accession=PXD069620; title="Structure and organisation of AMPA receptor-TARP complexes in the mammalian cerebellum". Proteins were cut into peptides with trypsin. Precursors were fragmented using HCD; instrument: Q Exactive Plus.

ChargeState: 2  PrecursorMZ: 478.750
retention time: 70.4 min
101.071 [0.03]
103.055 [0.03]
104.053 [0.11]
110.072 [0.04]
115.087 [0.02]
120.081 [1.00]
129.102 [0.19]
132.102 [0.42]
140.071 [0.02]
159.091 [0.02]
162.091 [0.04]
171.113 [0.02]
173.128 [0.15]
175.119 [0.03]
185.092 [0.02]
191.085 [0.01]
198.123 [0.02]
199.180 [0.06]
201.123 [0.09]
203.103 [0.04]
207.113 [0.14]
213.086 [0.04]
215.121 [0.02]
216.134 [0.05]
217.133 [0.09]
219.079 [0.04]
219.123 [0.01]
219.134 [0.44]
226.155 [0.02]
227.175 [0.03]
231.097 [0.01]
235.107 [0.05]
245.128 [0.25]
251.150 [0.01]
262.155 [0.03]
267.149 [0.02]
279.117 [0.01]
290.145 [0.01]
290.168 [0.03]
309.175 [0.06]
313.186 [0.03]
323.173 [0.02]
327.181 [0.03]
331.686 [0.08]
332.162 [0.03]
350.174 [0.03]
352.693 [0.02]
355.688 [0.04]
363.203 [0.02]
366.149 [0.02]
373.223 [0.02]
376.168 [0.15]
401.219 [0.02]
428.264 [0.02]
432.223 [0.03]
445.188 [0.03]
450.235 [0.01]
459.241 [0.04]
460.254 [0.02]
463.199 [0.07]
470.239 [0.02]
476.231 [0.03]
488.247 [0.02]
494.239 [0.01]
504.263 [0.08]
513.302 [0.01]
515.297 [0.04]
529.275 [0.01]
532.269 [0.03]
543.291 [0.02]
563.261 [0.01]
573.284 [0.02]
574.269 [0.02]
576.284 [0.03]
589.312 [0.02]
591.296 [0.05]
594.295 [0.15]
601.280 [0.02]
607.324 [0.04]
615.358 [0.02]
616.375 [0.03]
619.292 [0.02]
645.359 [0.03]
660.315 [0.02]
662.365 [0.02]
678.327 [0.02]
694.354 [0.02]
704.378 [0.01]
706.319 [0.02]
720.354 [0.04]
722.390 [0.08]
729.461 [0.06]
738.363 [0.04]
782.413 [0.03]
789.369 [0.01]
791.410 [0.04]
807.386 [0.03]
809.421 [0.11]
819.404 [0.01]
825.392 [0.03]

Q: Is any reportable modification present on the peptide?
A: No modification to report.

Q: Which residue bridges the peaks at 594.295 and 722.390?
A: The gap amounts to 128.095; the matching residue is lysine (K) at residue mass 128.095.

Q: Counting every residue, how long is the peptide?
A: Residue count: 8.

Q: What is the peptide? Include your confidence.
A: FSKPFMSL (very high)

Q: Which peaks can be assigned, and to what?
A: 104.053 is immonium M; 120.081 is immonium F; 132.102 is y1; 191.085 is internal MS-CO; 198.123 is internal SK-H2O; 201.123 is y2-H2O; 207.113 is a2; 216.134 is internal SK; 217.133 is internal PF-CO; 219.079 is internal MS; 219.134 is y2; 226.155 is internal KP; 235.107 is b2; 245.128 is internal PF; 279.117 is internal FM; 313.186 is internal SKP; 332.162 is y3-H2O; 350.174 is y3; 352.693 is y6-H2O^2+; 363.203 is b3; 366.149 is internal FMS; 373.223 is internal KPF; 376.168 is internal PFM; 460.254 is b4; 463.199 is internal PFMS; 470.239 is precursor-NH3^2+; 504.263 is internal KPFM; 576.284 is y5-H2O; 589.312 is b5-H2O; 594.295 is y5; 607.324 is b5; 704.378 is y6-H2O; 720.354 is b6-H2O; 722.390 is y6; 738.363 is b6; 791.410 is y7-H2O; 807.386 is b7-H2O; 809.421 is y7; 825.392 is b7

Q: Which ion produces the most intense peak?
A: At m/z 120.081: immonium F, corresponding to the immonium ion of phenylalanine.

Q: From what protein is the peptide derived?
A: Glutamate receptor ionotropic AMPA 1 (GRIA1, Q9XS73), residues 6 to 13; number of other genes with the same peptide: 1.